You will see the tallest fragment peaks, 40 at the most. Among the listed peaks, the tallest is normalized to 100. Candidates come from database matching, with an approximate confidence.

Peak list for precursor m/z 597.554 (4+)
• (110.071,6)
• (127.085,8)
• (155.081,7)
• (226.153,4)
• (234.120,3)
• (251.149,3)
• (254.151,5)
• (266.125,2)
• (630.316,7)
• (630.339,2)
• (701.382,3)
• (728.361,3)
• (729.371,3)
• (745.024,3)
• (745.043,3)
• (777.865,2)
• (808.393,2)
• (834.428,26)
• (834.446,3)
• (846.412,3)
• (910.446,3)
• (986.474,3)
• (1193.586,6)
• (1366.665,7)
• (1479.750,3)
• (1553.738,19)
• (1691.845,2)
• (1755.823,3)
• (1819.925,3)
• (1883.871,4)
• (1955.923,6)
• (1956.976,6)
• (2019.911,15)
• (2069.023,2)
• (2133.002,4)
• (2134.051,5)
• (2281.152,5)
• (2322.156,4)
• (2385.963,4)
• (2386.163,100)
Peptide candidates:
  GPVIHQEM[+15.9949]IGGFRDTREKDVS	0.90
Chemical formula: C101H163N31O34S
Theoretical neutral mass: 2386.1699 Da
Cleavages seen: 8 of 20
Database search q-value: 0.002
From protein: Complement C3 (C3, Q2UVX4)
Residues: 1121-1141
Residues whose order the peaks leave open: G1-P2, I4-H5, E7-M8, G10-D14, T15-D19, V20-S21
Peak labels:
• (110.071,6) imm. H
• (127.085,8) a2+
• (155.081,7) b2+
• (226.153,4) a3+
• (234.120,3) ?
• (251.149,3) ?
• (254.151,5) b3+
• (266.125,2) ?
• (630.316,7) ?
• (630.339,2) ?
• (701.382,3) ?
• (728.361,3) b19+++
• (729.371,3) ?
• (745.024,3) ?
• (745.043,3) y19+++
• (777.865,2) ?
• (808.393,2) ?
• (834.428,26) y7+
• (834.446,3) ?
• (846.412,3) ?
• (910.446,3) ?
• (986.474,3) ?
• (1193.586,6) ?
• (1366.665,7) y12+
• (1479.750,3) y13+
• (1553.738,19) b14+
• (1691.845,2) ?
• (1755.823,3) y15+
• (1819.925,3) ?
• (1883.871,4) y16+
• (1955.923,6) ?
• (1956.976,6) ?
• (2019.911,15) ?
• (2069.023,2) ?
• (2133.002,4) ?
• (2134.051,5) y18+
• (2281.152,5) ?
• (2322.156,4) ?
• (2385.963,4) ?
• (2386.163,100) ?

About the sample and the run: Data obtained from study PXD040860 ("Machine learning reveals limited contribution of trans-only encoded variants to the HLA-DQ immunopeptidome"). Biological source: Homo sapiens. Experimental condition: run type: fraction series; strain: IHW09084; material: HLA-homozygous B lymphoblastoid cells; medium: RPMI with 15% fetal bovine serum and sodium pyruvate; extract: HLA-DQ-bound peptides (SPVL3 antibody affinity eluate); fraction: RP-HPLC fraction 19. Protease treatment was omitted before the peptides were measured. Spectra from TripleTOF 5600.